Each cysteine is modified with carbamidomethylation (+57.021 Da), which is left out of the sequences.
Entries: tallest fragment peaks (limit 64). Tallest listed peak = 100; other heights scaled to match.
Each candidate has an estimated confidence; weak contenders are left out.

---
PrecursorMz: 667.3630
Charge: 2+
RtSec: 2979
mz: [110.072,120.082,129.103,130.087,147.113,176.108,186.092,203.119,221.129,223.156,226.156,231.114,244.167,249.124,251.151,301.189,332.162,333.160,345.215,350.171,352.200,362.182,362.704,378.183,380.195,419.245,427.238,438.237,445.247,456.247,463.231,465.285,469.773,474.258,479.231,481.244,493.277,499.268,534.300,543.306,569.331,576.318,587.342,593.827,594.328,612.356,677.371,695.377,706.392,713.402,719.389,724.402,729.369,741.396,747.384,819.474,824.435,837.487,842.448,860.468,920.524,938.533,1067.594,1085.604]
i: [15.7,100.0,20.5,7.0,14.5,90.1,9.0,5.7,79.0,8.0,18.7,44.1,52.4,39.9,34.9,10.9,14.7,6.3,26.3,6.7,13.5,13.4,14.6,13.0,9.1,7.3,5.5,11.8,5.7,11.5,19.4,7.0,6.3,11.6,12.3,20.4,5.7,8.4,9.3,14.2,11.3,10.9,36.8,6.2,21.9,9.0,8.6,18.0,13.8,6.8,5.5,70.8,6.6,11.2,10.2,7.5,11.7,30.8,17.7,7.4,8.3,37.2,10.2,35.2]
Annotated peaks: 120.082: imm F | 221.129: a2 | 724.402: y6 | 244.167: y2 | 231.114: b2-H2O | 249.124: b2 | 938.533: y8 | 587.342: y5 | 1085.604: y9 | 251.151: internal LH | 837.487: y7 | 345.215: y3 | 129.103: y1-H2O | 481.244: internal HLET | 226.156: y2-H2O | 110.072: imm H | 332.162: internal TFT-H2O | 362.704: y6++ | 147.113: y1 | 543.306: y9++ | 706.392: y6-H2O | 352.200: internal TLH | 362.182: internal HLE-H2O | 378.183: b3-H2O | 479.231: b4-H2O | 474.258: y4 | 456.247: y4-H2O | 569.331: y5-H2O | 1067.594: y9-H2O | 747.384: b6 | 534.300: y9-H2O++ | 380.195: internal HLE | 499.268: internal FTLH | 920.524: y8-H2O | 223.156: internal LH-CO | 819.474: y7-H2O | 860.468: b7 | 419.245: y7++ | 130.087: y1-NH3 | 465.285: internal TLHL | 350.171: internal TFT | 729.369: b6-H2O | 469.773: y8++ | 593.827: y10++ | 493.277: internal LHLE | 719.389: a6
Plausible peptides:
1) FTFTLHLETPK, probability 99%
Theoretical neutral mass: 1332.7078 Da
Matched intensity: 77%
Bond coverage: 10 of 10
Observed mass: 1332.711 Da
Stretches of unproven order: none

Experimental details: Sample from Homo sapiens. Protein cleavage by trypsin. Dissociation method: HCD.